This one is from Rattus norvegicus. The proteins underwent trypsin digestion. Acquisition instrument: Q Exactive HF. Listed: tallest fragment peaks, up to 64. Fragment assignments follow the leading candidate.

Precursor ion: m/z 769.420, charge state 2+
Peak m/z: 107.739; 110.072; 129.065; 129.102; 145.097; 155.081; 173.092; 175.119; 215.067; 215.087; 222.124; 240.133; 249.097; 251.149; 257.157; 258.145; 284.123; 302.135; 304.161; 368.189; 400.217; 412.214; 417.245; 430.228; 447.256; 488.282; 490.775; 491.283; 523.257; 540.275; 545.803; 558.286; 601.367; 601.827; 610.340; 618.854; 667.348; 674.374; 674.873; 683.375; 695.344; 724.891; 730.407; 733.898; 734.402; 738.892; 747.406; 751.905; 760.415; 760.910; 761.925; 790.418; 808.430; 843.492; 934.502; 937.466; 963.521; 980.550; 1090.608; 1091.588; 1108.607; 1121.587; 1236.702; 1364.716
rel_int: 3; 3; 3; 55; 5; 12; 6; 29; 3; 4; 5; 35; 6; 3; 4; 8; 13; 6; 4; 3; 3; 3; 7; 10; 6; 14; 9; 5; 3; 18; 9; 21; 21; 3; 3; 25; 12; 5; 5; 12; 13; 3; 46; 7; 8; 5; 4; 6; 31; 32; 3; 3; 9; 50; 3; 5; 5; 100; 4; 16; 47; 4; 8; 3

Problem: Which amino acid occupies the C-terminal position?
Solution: Arginine, i.e. R.

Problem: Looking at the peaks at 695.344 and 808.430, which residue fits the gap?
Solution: The separation is 113.086, consistent with leucine or isoleucine (L/I) at residue mass 113.084.

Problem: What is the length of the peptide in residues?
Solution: 13 amino acid residues.

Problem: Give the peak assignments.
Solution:
110.07  H immonium
145.10  a2
155.08  b2-H2O
173.09  b2
175.12  y1
240.13  int. EK-H2O
251.15  int. HI
258.15  int. EK
284.12  b3-H2O
302.14  b3
304.16  y2
400.22  y3-NH3
412.21  b4-H2O
417.25  y3
430.23  b4
488.28  y4
490.78  y8^2+
523.26  int. EKQH
540.28  b5-H2O
545.80  y9-H2O^2+
558.29  b5
601.37  y5
610.34  y10-NH3^2+
618.85  y10^2+
667.35  a6
674.37  y11-H2O^2+
674.87  y11-H2O^2+ isotope
683.38  y11^2+
695.34  b6
724.89  y12-H2O^2+
730.41  y6
733.90  y12^2+
734.40  y12^2+ isotope
760.42  p-H2O^2+
760.91  p-NH3^2+
790.42  b7-H2O
808.43  b7
843.49  y7
937.47  b8
963.52  y8-NH3
980.55  y8
1090.61  y9-H2O
1091.59  y9-NH3
1108.61  y9
1121.59  b10
1236.70  y10

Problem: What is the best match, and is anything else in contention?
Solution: ATEKQHIELALER
P(correct): 0.99
Not ruled out: nothing close

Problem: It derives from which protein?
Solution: MICOS complex subunit Mic60 (Immt, Q3KR86), residues 376 to 388.

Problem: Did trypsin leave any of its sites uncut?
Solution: Yes: after K4 (1 in all).

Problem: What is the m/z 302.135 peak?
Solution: mz=302.135; ion=b3; description=the first 3 residues (ATE), charge 1+

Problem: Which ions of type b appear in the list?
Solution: b2, b3, b4, b5, b6, b7, b8 and b10.